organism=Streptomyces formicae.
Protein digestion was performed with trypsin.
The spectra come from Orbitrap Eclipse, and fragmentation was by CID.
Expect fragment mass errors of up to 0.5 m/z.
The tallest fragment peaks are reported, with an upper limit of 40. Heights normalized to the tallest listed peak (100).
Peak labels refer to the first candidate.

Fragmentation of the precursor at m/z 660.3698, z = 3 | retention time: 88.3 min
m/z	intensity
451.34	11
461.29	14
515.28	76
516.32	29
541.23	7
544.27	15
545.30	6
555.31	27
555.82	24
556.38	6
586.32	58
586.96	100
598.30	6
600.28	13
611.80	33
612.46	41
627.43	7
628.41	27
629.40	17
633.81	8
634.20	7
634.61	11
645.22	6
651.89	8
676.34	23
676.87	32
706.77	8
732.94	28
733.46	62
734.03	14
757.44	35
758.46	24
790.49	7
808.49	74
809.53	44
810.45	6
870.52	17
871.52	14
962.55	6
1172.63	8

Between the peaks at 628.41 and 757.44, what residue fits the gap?
Gap: 129.03 | Match: glutamate (E) | Residue mass: 129.04

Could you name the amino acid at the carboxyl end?
It is arginine (R).

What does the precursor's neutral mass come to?
1978.088 Da, i.e. (m/z − 1.00728) × 3.

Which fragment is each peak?
461.29: b2+
515.28: y5+
516.32: y5+ 13C
555.31: b8++
586.32: y11++
611.80: b9++
627.43: b4-H2O+
628.41: y6+
676.34: b10++
732.94: b11++
757.44: y7+
790.49: b5-H2O+
808.49: b5+
870.52: y8+
962.55: b7+

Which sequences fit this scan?
[TMTpro]-GVPSYPGFIELPSGVR
Confidence in the match: 0.99
Also possible: none close

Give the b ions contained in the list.
b2, b5, b7, b8, b9, b10 and b11.